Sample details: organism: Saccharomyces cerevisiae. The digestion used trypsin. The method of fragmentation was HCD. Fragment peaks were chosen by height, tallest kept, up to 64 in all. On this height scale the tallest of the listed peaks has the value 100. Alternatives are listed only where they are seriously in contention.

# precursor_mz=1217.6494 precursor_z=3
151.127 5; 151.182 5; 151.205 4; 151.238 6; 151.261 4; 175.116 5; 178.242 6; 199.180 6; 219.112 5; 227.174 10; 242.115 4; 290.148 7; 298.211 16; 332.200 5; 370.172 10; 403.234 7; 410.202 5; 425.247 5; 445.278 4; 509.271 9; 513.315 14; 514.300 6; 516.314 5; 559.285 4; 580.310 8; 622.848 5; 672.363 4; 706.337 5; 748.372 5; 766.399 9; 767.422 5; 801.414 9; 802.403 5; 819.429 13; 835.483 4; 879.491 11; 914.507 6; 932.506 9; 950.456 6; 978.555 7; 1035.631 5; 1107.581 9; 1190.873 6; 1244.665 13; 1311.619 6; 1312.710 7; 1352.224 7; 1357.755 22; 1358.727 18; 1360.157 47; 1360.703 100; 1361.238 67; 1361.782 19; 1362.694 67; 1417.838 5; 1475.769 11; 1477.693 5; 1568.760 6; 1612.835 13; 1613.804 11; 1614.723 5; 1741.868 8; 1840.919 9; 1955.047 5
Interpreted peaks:
- 175.12: y1 +R
- 950.46: y8
- 1362.69: y12
- 1475.77: y13 +I
- 1612.84: y14 +H
- 1741.87: y15 +E
- 1840.92: y16 +V
- 227.17: b2 +LL
- 298.21: b3 +A
- 445.28: b4 +F
- 516.31: b5 +A
- 819.43: b8 +SSE
- 932.51: b9 +L
- 672.36: b7-H2O
- 801.41: b8-H2O
- 914.51: b9-H2O
- 199.18: a2
- 290.15: internal-AFA
- 403.23: internal-LAFA
- 410.20: internal-PPSQ
- 509.27: internal-PPSQV
- 580.31: internal-PPSQVA
Candidate sequences:
* LLAFASSELPPSQVASVIVEHIPAMLQSANVFER: good
Modified residues: none
Molecular formula: C165H264N42O49S
Calculated mass: 3649.9178 Da
Matched intensity: 32%
Bonds covered: 13 of 33
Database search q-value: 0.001
Observed mass: 3649.926 Da
Residues the ladder does not order: S6-E8, P10-I18, P23-L26, Q27-E33